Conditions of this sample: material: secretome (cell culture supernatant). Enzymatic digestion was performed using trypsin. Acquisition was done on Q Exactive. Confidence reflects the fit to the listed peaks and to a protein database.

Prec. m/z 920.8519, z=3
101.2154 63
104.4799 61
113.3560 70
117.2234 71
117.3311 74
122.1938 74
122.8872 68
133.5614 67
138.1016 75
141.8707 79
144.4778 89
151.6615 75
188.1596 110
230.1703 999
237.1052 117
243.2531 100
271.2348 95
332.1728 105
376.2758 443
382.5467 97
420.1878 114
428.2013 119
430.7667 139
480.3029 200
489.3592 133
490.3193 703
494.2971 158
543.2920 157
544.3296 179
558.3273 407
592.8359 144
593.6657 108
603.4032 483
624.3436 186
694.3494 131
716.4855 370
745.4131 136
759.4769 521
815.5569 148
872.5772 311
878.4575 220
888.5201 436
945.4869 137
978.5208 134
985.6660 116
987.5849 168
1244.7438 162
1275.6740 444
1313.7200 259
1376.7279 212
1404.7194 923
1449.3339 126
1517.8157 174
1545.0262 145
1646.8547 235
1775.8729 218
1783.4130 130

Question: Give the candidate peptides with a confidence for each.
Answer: (tmt)-K(tmt)GDEVQC(cam)EIEELGVIINK(tmt) 99%

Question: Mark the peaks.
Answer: 230.1703: tag ion; 1404.7194: b8; 490.3193: y2; 759.4769: b3; 603.4032: y3; 1275.6740: b7; 376.2758: y1; 888.5201: b4; 558.3273: b6^2; 716.4855: y4; 872.5772: y6; 1646.8547: b10; 1376.7279: a8; 1517.8157: b9; 987.5849: b5; 494.2971: b5^2; 815.5569: y5; 694.3494: b8-NH3^2; 985.6660: y7

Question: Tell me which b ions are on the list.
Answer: b3, b4, b5, b6, b7, b8, b9 and b10.